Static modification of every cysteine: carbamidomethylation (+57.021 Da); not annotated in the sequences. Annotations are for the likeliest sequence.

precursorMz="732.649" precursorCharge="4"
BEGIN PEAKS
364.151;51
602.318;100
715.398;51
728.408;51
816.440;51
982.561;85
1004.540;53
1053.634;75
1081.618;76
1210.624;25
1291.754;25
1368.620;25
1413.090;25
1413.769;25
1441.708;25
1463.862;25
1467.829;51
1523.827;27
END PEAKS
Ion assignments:
602.318	y5
715.398	y6
728.408	precursor-NH3^4+
816.440	y7
982.561	b8
1004.540	y9
1081.618	b9
1210.624	b10
Top hit: WLRDQIGIVEQEPVLFSTTIAENIR 90%
Calculated mass: 2926.5553 Da | Cleavages seen: 7 of 24 | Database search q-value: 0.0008

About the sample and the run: Protein cleavage by trypsin.